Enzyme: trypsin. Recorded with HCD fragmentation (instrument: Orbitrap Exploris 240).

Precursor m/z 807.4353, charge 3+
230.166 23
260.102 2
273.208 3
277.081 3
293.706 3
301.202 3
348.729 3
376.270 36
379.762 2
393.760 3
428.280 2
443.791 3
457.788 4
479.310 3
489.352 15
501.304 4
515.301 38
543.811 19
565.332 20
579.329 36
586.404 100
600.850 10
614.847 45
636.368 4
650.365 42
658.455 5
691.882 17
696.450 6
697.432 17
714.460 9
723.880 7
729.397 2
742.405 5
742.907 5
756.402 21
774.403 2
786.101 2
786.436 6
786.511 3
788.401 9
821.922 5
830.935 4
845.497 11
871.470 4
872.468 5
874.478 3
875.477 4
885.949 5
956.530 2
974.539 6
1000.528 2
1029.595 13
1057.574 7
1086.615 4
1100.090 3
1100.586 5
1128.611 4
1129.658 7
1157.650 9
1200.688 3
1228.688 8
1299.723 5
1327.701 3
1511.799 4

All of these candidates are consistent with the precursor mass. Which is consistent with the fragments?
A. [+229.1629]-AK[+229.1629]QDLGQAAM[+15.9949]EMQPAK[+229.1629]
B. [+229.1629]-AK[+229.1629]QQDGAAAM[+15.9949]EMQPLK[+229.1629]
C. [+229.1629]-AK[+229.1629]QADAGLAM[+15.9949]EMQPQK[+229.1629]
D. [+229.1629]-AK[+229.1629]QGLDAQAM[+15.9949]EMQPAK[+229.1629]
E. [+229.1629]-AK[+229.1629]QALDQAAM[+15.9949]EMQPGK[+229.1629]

B ([+229.1629]-AK[+229.1629]QQDGAAAM[+15.9949]EMQPLK[+229.1629]). b and y ions with a match: 5 for A, 24 for B, 5 for C, 5 for D and 5 for E.

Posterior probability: 99%
Ion assignments:
586.404,y3
614.847,b8(2+)
650.365,b9(2+)
515.301,b5(2+)
376.270,y1
579.329,b7(2+)
230.166,cleaved tag
543.811,b6(2+)
697.432,y4-17
489.352,y2
1029.595,b5
845.497,y5
714.460,y4
788.401,b11(2+)
1157.650,b7
1228.688,b8
723.880,b10(2+)
1057.574,y7-64
1129.658,a7
974.539,y6
786.436,prec-64(3+) iso1
696.450,y4-18
1299.723,b9
658.455,b2
457.788,b4(2+)
1128.611,y8-64
1086.615,b6
1511.799,b11-64
786.511,b3
293.706,y3(2+)
277.081,int M[+15.9949]E
301.202,b1
273.208,a1
1327.701,y11-64
393.760,b3(2+)
1200.688,a8
786.101,prec-64(3+)
956.530,y6-18
729.397,int K[+229.1629]QQD
260.102,int MQ